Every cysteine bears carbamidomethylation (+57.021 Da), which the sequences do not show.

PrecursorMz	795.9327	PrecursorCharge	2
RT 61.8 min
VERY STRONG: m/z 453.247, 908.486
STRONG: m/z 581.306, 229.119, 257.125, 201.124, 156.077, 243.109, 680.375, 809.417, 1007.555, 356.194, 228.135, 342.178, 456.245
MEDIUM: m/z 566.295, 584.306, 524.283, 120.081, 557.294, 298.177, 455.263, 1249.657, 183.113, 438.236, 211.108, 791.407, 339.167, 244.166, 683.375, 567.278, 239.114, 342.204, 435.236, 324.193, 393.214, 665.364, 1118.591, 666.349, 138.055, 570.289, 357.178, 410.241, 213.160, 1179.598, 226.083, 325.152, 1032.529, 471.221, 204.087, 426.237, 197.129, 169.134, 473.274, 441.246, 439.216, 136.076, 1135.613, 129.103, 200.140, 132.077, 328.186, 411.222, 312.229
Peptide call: EVINQVVEVGAPVTH
Assignment confidence: almost certain
Modifications: none | Formula: C70H115N19O23 | Monoisotopic mass: 1589.8413 Da | Mass error: +6.0 ppm | Cleavages seen: 13 of 14 | Observed mass: 1589.851 Da
Ions assigned: 156.077 y1, 257.125 y2, 356.194 y3, 453.247 y4, 524.283 y5, 581.306 y6, 680.375 y7, 809.417 y8, 908.486 y9, 1007.555 y10, 1135.613 y11, 1249.657 y12, 229.119 b2, 342.204 b3, 456.245 b4, 584.306 b5, 683.375 b6, 239.114 y2-H2O, 435.236 y4-H2O, 791.407 y8-H2O, 1118.591 y11-NH3, 211.108 b2-H2O, 324.193 b3-H2O, 438.236 b4-H2O, 439.216 b4-NH3, 566.295 b5-H2O, 567.278 b5-NH3, 665.364 b6-H2O, 666.349 b6-NH3, 201.124 a2, 169.134 internal-PV-CO, 197.129 internal-PV, 200.140 internal-IN-CO, 213.160 internal-VI, 228.135 internal-IN, 243.109 internal-NQ, 298.177 internal-PVT, 328.186 internal-VVE, 342.178 internal-NQV, 357.178 internal-EVGA, 441.246 internal-NQVV, 455.263 internal-VINQ

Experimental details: The digestion used trypsin. Which instrument and fragmentation? Orbitrap Fusion Lumos and HCD.